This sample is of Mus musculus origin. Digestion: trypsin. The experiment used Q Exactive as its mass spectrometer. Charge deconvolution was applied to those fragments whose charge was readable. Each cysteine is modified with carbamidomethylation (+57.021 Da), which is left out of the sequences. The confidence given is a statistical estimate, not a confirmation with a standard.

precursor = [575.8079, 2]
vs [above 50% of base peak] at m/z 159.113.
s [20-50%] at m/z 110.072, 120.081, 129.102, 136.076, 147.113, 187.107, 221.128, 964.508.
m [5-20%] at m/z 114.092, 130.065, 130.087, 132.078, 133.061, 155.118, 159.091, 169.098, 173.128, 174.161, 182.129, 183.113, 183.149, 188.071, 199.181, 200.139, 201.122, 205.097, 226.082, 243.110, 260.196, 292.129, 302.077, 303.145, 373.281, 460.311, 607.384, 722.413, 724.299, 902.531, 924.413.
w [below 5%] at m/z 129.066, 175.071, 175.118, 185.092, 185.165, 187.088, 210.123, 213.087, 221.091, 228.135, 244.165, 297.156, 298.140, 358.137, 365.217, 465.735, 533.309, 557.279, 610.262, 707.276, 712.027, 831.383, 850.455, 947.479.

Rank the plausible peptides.
- SVNQDFSLIK: near certain

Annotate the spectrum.
120.081 Imm-F, 129.102 y1-H2O, 130.087 y1-NH3, 147.113 y1, 159.113 a2, 169.098 b2-H2O, 187.107 b2, 260.196 y2, 358.137 internal NQD, 373.281 y3, 460.311 y4, 607.384 y5, 722.413 y6, 850.455 y7, 947.479 y8-NH3, 964.508 y8

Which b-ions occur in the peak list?
b2.

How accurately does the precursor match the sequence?
Error -1.5 ppm vs. calculated m/z 575.8088.

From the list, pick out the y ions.
y1, y2, y3, y4, y5, y6, y7 and y8.